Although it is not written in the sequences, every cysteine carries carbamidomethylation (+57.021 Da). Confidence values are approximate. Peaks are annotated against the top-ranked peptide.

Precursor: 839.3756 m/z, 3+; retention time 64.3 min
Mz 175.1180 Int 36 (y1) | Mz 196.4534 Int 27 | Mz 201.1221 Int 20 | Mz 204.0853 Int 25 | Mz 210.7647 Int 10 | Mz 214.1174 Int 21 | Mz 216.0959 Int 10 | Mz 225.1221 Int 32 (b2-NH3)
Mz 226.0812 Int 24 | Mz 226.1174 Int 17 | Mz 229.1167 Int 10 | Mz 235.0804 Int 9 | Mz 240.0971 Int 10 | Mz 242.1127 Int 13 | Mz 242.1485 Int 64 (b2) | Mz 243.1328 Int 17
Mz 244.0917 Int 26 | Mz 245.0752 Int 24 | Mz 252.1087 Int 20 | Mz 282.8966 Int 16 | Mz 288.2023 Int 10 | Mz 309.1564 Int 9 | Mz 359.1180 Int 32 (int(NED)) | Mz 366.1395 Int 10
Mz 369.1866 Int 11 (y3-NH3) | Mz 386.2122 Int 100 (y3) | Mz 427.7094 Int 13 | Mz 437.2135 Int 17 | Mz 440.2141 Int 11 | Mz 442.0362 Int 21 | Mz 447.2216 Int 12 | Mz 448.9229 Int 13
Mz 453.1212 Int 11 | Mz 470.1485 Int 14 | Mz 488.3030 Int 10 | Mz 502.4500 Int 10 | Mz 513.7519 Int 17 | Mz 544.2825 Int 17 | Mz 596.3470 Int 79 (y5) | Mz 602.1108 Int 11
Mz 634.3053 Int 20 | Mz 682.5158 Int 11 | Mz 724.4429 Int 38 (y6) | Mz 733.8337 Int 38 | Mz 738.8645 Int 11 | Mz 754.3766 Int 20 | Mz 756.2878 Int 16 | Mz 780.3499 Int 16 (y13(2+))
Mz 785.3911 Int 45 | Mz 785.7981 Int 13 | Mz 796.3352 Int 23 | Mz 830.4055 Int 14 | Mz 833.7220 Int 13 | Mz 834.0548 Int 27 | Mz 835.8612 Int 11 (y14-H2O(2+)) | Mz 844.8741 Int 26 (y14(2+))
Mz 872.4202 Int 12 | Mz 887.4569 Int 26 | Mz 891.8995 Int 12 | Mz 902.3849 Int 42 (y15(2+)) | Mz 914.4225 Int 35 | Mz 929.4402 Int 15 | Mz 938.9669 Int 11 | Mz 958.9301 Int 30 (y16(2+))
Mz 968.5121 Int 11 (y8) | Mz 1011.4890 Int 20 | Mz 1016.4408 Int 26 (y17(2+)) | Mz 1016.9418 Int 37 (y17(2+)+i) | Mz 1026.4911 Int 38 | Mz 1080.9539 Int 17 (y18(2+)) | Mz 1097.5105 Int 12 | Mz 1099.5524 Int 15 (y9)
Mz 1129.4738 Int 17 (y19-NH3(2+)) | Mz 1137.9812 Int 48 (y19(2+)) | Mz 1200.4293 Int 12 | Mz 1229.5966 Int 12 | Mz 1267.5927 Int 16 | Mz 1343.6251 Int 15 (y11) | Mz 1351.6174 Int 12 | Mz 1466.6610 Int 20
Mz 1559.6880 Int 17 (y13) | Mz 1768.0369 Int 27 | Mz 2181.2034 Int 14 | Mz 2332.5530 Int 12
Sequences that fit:
- LQNEDLDESEDEMEDKPIPNR (confidence 99%)
Modifications: none
Mass error: +1.2 ppm
Explained intensity: 40%
Backbone bonds with an ion: 14 of 20

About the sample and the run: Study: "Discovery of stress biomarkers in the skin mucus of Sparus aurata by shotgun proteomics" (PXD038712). The sample material stems from Sparus aurata. Sample details: material: skin mucus; treatment: repeated net-handling. enzyme=trypsin. Spectra from Q Exactive.